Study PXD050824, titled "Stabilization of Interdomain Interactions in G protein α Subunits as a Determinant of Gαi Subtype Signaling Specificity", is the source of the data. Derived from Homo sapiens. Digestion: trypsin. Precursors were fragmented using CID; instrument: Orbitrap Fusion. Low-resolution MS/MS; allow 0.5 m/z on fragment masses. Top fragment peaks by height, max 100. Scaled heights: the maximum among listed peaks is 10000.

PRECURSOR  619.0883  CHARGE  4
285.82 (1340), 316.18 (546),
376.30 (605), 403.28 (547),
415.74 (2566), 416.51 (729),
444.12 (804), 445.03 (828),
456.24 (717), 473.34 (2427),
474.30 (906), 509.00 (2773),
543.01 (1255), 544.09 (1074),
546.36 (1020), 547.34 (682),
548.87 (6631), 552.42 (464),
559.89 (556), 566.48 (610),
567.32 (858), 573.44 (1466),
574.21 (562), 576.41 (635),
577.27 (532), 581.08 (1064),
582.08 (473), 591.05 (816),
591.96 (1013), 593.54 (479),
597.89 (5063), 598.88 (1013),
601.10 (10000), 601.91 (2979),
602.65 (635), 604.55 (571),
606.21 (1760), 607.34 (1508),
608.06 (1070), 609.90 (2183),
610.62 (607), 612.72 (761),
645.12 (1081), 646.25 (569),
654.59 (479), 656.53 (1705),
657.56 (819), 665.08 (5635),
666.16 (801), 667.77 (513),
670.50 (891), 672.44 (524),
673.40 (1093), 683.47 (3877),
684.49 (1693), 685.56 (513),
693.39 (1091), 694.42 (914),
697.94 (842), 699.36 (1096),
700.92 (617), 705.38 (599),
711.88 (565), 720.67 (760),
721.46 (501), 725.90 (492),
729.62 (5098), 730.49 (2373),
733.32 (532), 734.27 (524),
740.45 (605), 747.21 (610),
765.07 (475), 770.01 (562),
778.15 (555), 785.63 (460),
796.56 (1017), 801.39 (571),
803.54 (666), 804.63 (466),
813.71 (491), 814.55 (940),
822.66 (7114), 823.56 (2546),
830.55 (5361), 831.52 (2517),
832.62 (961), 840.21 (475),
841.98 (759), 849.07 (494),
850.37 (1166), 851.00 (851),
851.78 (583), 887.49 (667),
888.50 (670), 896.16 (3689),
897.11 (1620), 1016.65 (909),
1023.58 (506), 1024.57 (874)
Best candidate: (tmt)-GSVPLFWEQPGLQVGSHHLR [0.98]
PTMs: a TMT 6/10/11-plex tag on the N-terminus
Calculated mass: 2472.3229 Da
Precursor error: +0.5 ppm
Bonds covered: 6 of 19
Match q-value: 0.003
Source protein: Synaptojanin-2 (SYNJ2, O15056)
Protein positions: 253-272
Protein's organism: Homo sapiens
Observed mass: 2472.324 Da
Residues the ladder does not order: G1-V3, P4-L5, P10-R20
Fragment assignments: 601.10 is y_11++, 665.08 is y_12++, 729.62 is y_13++, 822.66 is y_14++, 548.87 is y_14+++, 896.16 is y_15++, 597.89 is y_15+++, 473.34 is b_3, 683.47 is b_5, 830.55 is b_6, 1016.65 is b_7, 474.30 is b_3 13C, 684.49 is b_5 13C, 831.52 is b_6 13C